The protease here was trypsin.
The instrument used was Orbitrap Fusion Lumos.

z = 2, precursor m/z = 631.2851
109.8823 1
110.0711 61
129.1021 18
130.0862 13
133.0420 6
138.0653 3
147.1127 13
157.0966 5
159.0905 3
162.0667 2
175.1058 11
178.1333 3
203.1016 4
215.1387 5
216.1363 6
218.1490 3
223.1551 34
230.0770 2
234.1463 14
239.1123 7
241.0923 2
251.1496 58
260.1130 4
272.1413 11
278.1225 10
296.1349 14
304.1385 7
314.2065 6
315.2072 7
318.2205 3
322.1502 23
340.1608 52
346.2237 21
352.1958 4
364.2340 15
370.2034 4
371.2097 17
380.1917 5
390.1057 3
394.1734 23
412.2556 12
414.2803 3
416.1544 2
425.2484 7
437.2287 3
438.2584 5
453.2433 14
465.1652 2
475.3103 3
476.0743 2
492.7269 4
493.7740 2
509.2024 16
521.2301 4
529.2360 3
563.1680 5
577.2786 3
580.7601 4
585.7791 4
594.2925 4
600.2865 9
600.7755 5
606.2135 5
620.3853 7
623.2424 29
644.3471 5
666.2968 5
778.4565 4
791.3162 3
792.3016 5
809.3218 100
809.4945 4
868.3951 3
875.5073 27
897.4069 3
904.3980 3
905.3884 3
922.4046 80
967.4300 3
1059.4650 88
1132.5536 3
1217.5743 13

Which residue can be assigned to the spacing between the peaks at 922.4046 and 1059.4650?
A difference of 137.0604 is observed; it matches histidine (H), residue mass 137.0589.

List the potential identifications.
  TTHLWNDC[+57.0215]SK (prob. 0.99)

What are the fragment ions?
- y1, 147.1127
- y2, 234.1463
- y3, 394.1734
- y4, 509.2024
- y5, 623.2424
- y6, 809.3218
- y7, 922.4046
- y8, 1059.4650
- y9 2+, 580.7601
- b2, 203.1016
- b3, 340.1608
- b4, 453.2433
- b7, 868.3951
- y1-H2O, 129.1021
- y1-NH3, 130.0862
- y2-H2O, 216.1363
- y5-NH3, 606.2135
- y6-H2O, 791.3162
- y6-NH3, 792.3016
- y7-H2O, 904.3980
- y7-NH3, 905.3884
- y8-H2O 2+, 521.2301
- b3-H2O, 322.1502
- a2, 175.1058
- a4, 425.2484
- int. HL-CO, 223.1551
- int. ND, 230.0770
- int. TH, 239.1123
- int. HL, 251.1496
- int. THL, 352.1958
- int. NDC[+57.0215], 390.1057
- int. WND, 416.1544
- int. HLW, 437.2287
- int. LWND, 529.2360
- imm. H, 110.0711
- imm. C(cam), 133.0420
- imm. W, 159.0905

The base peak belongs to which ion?
Ion y6 is the peak at m/z 809.3218: the last 6 residues (WNDCSK), charge 1+.

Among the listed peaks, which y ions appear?
y1, y2, y3, y4, y5, y6, y7, y8 and y9.

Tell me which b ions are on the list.
b2, b3, b4 and b7.

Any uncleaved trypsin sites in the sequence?
Missed sites: 0.